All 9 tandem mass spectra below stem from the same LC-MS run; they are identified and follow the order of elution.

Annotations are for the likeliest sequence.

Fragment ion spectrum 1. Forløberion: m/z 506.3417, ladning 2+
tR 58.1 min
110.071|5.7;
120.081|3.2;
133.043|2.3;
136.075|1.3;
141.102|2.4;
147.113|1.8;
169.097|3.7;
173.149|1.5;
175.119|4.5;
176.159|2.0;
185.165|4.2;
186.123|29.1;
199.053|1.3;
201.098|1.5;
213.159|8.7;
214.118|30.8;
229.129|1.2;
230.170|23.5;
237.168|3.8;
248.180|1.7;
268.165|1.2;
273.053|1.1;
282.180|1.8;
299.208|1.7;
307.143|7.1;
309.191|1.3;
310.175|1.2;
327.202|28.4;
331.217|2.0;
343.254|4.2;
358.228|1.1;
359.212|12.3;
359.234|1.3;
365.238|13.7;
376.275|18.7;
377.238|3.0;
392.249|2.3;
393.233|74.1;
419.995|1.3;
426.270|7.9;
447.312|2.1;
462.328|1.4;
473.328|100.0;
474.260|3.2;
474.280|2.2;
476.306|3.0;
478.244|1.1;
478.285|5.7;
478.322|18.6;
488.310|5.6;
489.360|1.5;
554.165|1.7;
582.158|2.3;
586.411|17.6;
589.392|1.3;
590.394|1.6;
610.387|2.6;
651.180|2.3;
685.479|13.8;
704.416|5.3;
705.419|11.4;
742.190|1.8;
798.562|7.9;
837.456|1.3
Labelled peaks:
376.28,y1
473.33,y2
586.41,y3
685.48,y4
798.56,y5
214.12,b2
327.20,b3
426.27,b4
309.19,b3-H2O
310.18,b3-NH3
186.12,a2
299.21,a3
185.17,int. VI-CO
213.16,int. VI
230.17,intact tag
Match: NVIVIPK[TMT6plex]
Posterior probability: 0.98
Matched intensity: 55%

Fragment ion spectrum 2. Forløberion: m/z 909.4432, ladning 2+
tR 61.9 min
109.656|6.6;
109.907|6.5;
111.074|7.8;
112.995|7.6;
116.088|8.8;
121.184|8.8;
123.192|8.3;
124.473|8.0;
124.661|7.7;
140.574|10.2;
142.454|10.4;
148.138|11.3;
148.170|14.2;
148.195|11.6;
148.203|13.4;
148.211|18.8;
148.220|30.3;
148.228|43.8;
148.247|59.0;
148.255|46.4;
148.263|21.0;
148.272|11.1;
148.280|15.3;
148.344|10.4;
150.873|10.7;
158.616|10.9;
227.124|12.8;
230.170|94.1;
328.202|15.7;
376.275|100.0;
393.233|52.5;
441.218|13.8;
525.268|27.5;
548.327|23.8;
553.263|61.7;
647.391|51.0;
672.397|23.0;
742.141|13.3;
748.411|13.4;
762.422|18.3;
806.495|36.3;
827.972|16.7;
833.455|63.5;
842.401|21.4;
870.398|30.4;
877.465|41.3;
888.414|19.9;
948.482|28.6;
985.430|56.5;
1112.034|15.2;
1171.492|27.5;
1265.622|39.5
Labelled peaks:
376.28,y1
548.33,y3
647.39,y4
762.42,y5
833.46,y6
948.48,y7
1265.62,y10
393.23,b1
553.26,b2
870.40,b5
985.43,b6
1171.49,b8
525.27,a2
842.40,a5
230.17,intact tag
Match: [TMT6plex]-YC[Carbamidomethyl]PGYN[Deamidated]ADVGDK[TMT6plex]
Posterior probability: 0.99
Matched intensity: 52%

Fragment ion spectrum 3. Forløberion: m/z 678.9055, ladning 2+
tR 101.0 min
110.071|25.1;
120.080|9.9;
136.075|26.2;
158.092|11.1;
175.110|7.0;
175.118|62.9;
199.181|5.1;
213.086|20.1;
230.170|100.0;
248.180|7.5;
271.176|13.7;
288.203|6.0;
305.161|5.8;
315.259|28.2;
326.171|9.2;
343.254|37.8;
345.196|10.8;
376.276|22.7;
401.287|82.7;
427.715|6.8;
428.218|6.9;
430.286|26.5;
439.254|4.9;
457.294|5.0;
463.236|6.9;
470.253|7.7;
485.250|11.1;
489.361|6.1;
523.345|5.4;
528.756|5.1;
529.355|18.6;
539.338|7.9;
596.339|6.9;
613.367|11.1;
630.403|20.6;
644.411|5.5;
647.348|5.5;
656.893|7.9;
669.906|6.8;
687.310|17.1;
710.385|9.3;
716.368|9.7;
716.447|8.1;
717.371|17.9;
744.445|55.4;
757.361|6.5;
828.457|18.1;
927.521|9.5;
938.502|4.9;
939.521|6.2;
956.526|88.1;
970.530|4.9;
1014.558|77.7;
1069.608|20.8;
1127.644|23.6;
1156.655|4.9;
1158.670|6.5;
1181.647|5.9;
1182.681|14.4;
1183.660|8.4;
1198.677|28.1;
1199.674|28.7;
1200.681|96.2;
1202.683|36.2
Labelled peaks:
175.12,y1
288.20,y2
401.29,y3
613.37,y5
828.46,y7
927.52,y8
1014.56,y9
343.25,b1
430.29,b2
529.36,b3
630.40,b4
744.45,b5
956.53,b7
1069.61,b8
158.09,y1-NH3
271.18,y2-NH3
596.34,y5-NH3
710.39,y6-NH3
315.26,a1
716.45,a5
669.91,p-H2O 2+
213.09,int. PD
326.17,int. PDL
439.25,int. PDLL
230.17,intact tag
Match: [TMT6plex]-ISVTNPDLLR
Posterior probability: 0.99
Matched intensity: 59%
Specificity: one end was not made by the enzyme

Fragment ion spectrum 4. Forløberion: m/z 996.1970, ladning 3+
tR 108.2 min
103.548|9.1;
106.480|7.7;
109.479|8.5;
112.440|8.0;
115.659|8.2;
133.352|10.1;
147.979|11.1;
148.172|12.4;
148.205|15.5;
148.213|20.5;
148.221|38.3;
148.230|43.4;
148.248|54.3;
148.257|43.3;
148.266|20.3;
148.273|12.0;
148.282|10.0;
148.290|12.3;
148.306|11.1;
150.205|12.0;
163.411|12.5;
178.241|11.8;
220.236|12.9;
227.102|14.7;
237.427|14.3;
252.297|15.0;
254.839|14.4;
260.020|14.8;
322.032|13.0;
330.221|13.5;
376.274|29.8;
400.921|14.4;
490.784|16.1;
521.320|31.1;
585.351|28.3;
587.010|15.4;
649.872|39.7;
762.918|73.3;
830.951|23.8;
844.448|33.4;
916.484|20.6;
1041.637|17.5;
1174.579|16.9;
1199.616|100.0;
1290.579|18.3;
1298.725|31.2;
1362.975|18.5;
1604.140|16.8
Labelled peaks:
916.48,y10
1199.62,y12
1041.64,b5
521.32,b5 2+
585.35,b6 2+
1298.73,b7
649.87,b7 2+
762.92,b9 2+
844.45,b10 2+
Match: [TMT6plex]-K[TMT6plex]EPVEQEPEYVPWTATSGPGGIR picked at isotope +1
Posterior probability: 0.90
Matched intensity: 36%

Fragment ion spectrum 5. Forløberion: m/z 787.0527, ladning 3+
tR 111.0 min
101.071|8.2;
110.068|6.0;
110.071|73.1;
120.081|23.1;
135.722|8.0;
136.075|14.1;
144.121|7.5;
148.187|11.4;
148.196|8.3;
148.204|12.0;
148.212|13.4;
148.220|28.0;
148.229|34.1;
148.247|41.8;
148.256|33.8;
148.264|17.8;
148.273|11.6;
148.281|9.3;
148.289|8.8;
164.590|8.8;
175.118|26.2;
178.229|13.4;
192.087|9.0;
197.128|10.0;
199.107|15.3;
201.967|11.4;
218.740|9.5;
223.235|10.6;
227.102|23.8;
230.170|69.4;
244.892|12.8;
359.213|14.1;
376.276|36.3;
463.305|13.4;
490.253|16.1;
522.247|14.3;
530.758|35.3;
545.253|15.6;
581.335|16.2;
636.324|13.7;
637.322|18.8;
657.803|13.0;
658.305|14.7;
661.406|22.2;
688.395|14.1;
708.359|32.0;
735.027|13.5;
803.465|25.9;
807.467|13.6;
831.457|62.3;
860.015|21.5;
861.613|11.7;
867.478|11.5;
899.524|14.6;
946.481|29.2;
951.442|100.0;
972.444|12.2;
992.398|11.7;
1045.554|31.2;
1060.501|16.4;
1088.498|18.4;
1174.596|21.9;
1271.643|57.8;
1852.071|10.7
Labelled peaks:
175.12,y1
831.46,y7
946.48,y8
1045.55,y9
1174.60,y10
1271.64,y11
636.32,y11 2+
359.21,b1
490.25,b2
637.32,b3
708.36,b4
951.44,b6
1088.50,b7
657.80,b9 2+
1060.50,a7
199.11,int. PE-CO
227.10,int. PE
101.07,imm. Q
110.07,imm. H
120.08,imm. F
230.17,intact tag
658.31,b9 2+ 13C
Match: [TMT6plex]-EMFAQDHPEVN[Deamidated]SLEEVVR
Posterior probability: 0.99
Matched intensity: 51%

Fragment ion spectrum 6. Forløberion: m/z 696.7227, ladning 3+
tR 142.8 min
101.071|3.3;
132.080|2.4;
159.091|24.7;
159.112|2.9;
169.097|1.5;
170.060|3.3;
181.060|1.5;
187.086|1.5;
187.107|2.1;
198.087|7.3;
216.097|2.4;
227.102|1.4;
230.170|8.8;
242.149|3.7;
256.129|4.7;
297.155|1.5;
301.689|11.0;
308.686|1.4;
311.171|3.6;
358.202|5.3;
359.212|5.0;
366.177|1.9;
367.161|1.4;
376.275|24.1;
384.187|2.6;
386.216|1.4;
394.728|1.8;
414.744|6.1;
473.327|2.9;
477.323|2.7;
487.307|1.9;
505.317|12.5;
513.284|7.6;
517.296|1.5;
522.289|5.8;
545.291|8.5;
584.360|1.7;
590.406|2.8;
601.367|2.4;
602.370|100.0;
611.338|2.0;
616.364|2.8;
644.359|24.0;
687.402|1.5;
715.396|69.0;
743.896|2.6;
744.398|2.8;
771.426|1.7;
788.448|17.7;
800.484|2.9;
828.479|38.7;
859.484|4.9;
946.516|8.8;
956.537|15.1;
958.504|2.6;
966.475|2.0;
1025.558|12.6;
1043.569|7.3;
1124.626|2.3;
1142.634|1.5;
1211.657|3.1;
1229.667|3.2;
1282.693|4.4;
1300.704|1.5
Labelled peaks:
376.28,y1
505.32,y2
602.37,y3
301.69,y3 2+
788.45,y4
394.73,y4 2+
859.48,y5
946.52,y6
359.21,b1
545.29,b2
644.36,b3
715.40,b4
828.48,b5
956.54,b6
1043.57,b7
1142.63,b8
1229.67,b9
1300.70,b10
487.31,y2-H2O
584.36,y3-H2O
771.43,y4-NH3
386.22,y4-NH3 2+
1025.56,b7-H2O
1124.63,b8-H2O
1211.66,b9-H2O
1282.69,b10-H2O
517.30,a2
616.36,a3
687.40,a4
800.48,a5
159.11,int. SV-CO
169.10,int. SV-H2O
187.11,int. SV
198.09,int. QS-H2O
216.10,int. QS
227.10,int. PE
242.15,int. IQ
101.07,imm. Q
159.09,imm. W
230.17,intact tag
Match: [TMT6plex]-EWVAIQSVSAWPEK[TMT6plex]
Posterior probability: 0.99
Matched intensity: 86%
Specificity: one end was not made by the enzyme

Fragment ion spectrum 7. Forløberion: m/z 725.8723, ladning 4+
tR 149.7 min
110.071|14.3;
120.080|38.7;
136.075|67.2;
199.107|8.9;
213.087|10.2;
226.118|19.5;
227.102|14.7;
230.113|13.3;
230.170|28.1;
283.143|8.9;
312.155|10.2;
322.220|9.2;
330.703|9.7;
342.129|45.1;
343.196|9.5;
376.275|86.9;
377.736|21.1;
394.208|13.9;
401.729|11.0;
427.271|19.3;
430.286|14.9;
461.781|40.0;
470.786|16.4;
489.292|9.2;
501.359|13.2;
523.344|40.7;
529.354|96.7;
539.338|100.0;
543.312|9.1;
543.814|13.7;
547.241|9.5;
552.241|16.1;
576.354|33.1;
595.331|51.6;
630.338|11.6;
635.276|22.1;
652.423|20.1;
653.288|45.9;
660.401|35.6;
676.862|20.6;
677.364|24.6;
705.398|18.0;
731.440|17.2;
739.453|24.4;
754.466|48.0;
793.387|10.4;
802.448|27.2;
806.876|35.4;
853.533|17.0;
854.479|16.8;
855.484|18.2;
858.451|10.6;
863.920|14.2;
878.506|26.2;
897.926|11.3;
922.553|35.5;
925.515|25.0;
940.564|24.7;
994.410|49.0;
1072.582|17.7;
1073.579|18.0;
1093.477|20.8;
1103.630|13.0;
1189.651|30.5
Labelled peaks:
376.28,y1
523.34,y2
660.40,y3
330.70,y3 2+
731.44,y4
878.51,y5
489.29,y6 2+
1189.65,y8
595.33,y8 2+
676.86,y9 2+
552.24,b5
653.29,b6
994.41,b9
1093.48,b10
547.24,b10 2+
793.39,b22 3+
635.28,b6-H2O
230.11,int. SAA
312.16,int. PDV
342.13,int. PED
343.20,int. LSAA
110.07,imm. H
120.08,imm. F
136.08,imm. Y
230.17,intact tag
677.36,y9 2+ 13C
Match: HGEEVTPEDVLSAAIYPDVFAHFK[TMT6plex]
Posterior probability: 0.99
Matched intensity: 46%

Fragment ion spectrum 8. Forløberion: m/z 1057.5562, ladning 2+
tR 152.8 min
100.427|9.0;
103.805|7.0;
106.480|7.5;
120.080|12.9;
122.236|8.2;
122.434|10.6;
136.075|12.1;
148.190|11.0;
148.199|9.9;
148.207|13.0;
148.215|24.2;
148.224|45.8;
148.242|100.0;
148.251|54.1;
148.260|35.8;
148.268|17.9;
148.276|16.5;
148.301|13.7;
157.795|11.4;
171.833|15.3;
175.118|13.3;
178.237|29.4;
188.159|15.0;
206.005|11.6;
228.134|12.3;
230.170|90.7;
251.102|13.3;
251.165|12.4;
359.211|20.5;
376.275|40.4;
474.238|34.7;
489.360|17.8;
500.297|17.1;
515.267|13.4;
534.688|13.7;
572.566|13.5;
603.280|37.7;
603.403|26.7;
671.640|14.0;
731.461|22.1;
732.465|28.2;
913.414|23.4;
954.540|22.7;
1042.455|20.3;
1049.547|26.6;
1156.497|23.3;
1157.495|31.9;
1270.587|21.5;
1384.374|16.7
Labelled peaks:
376.28,y1
489.36,y2
603.40,y3
731.46,y4
359.21,b1
474.24,b2
603.28,b3
913.41,b5
1042.46,b6
1157.50,b7
120.08,imm. F
136.08,imm. Y
230.17,intact tag
Match: [TMT6plex]-EDEYFEN[Deamidated]IIQNLK[TMT6plex]
Posterior probability: 0.85
Matched intensity: 35%

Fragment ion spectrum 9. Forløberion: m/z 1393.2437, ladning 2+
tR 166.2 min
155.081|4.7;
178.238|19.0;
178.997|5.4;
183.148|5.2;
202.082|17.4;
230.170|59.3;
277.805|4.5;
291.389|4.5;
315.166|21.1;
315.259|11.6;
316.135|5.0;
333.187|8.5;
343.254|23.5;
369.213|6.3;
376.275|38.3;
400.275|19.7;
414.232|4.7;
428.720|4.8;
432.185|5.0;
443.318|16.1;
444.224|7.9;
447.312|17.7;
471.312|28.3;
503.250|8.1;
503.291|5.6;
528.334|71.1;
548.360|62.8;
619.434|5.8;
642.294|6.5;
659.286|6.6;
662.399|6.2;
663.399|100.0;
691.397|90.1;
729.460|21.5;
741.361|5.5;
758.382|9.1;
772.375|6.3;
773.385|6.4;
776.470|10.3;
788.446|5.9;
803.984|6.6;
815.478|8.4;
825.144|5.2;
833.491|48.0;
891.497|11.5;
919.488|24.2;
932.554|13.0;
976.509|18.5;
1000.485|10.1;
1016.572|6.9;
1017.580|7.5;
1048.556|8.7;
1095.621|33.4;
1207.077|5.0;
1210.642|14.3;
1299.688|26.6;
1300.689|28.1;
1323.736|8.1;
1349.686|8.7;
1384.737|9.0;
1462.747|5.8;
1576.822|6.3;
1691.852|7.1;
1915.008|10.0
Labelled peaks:
333.19,y3
503.29,y5
729.46,y7
1016.57,y10
1299.69,y13
1915.01,y18
202.08,b2
315.17,b3
414.23,b4
758.38,b8
1210.64,b12
642.29,b7-NH3
741.36,b8-NH3
1384.74,p-NH3 2+
1017.58,y10 13C
1300.69,y13 13C
Match: SNLVGMGVIPLEYLPGETADILGLTGR
Posterior probability: 0.85
Matched intensity: 18%

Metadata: Sample origin: Felis catus. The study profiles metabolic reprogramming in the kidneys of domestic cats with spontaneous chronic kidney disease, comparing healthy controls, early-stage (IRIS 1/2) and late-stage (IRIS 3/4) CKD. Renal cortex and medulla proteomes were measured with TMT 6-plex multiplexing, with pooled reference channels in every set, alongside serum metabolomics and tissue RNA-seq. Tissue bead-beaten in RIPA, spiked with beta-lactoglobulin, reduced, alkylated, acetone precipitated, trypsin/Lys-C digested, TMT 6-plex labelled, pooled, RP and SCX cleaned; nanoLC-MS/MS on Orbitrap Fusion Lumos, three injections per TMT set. Recorded for this sample: material: kidney cortex. enzyme=trypsin. Data were collected on Orbitrap Fusion Lumos.